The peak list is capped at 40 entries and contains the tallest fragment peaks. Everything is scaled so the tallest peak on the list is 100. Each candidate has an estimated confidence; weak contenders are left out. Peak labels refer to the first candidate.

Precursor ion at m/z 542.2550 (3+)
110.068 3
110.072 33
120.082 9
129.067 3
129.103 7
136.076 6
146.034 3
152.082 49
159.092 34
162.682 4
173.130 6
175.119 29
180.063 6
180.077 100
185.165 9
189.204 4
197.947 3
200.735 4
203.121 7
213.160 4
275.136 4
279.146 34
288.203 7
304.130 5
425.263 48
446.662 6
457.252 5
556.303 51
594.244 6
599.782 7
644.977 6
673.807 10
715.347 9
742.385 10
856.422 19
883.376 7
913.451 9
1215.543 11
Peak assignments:
175.119  y1
288.203  y2
425.263  y3
556.303  y4
742.385  y5
856.422  y6
913.451  y7
673.807  y11²⁺
180.077  b1
279.146  b2
883.376  b8
599.782  y10-NH3²⁺
152.082  a1
110.072  imm(H)
159.092  imm(W)
Candidates:
1. (+42.01)-HVMSNTGNWMHIR	firm, 99%
Monoisotopic mass: 1623.7399 Da | Mass error: +2.0 ppm | From protein: Nucleoporin NUP35 (NUP35, Q8NFH5) | Precursor neutral mass: 1623.743 Da | Order not fixed by the main ion series: M3-T6

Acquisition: The biological source of the sample is Homo sapiens. Enzyme used for proteolysis: trypsin. Fragmentation = HCD.